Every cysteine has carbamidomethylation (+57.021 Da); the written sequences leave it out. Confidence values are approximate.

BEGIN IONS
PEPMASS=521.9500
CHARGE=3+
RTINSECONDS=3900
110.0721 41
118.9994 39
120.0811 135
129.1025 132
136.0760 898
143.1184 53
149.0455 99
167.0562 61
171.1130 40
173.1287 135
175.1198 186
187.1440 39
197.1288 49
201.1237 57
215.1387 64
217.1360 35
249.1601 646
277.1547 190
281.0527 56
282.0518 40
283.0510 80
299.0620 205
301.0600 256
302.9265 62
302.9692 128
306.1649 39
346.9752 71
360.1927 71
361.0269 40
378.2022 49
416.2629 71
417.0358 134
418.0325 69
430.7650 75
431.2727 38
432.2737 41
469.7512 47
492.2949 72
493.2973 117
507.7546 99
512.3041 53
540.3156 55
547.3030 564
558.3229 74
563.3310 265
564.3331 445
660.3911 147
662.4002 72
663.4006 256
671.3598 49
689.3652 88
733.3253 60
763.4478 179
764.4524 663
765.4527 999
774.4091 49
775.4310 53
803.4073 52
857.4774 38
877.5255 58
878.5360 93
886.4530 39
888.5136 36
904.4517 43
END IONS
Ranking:
1) GGTKTLMNTIMQLR [0.99]
Mods: none
Formula: C65H118N20O20S2
Theoretical neutral mass: 1562.8273 Da
Precursor error: +0.6 ppm
Matched intensity: 15%
Organism: Homo sapiens
Residues the ladder does not order: G1-L6, Q12-L13
Ion assignments:
- 175.12: y1
- 416.26: y3
- 540.32: b6-H2O
- 547.30: y4
- 558.32: b6
- 660.39: y5
- 671.36: b7-H2O
- 689.37: b7
- 803.41: b8
- 857.48: y7-H2O
- 886.45: b9-H2O
- 904.45: b9

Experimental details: Species: Homo sapiens. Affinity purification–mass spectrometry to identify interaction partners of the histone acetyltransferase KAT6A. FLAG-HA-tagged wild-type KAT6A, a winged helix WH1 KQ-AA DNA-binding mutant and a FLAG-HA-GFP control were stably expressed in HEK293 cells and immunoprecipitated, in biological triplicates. Recorded for this sample: strain: HEK293; material: cells; extract: FLAG immunoprecipitation. Cleavage enzyme: trypsin. How were the spectra acquired? On Q Exactive HF, using HCD.